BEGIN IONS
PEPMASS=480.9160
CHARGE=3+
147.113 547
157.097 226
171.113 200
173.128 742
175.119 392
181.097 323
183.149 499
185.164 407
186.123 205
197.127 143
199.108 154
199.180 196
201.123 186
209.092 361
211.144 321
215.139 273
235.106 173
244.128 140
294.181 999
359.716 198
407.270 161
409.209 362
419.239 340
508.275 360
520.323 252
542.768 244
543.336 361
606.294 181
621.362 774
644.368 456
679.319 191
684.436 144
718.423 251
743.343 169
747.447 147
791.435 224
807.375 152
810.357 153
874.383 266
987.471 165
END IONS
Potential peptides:
#1 GVSIPLMHEAMQK, 99%
Elemental formula: C62H105N17O18S2
Calculated monoisotopic mass: 1439.7265 Da
Backbone bonds with an ion: 8 of 12
Organism: Homo sapiens
Neutral mass: 1439.726 Da
Stretches of unproven order: G1-V2, E9-Q12
Labelled peaks:
y1: 147.113
b2: 157.097
b3: 244.128
y9²⁺: 542.768
y5: 606.294
y6: 743.343
y7: 874.383
y8: 987.471

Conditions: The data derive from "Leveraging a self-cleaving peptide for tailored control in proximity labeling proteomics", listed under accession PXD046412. The sample was obtained from Homo sapiens. The study tests a T2A self-cleaving peptide and a non-cleavable mutant as matched controls for TurboID proximity labeling, so that the protein of interest is present in both experimental and control setups. It is applied to find interactors of the glucocorticoid receptor and the SARS-CoV-2 nucleocapsid and NSP7 proteins in doxycycline-inducible human cells. Recorded for this sample: material: cells; extract: streptavidin pull-down of biotinylated proteins. Protein cleavage by trypsin. Acquisition was done on Q Exactive HF. The software merged each recognised isotope cluster into one peak at charge 1.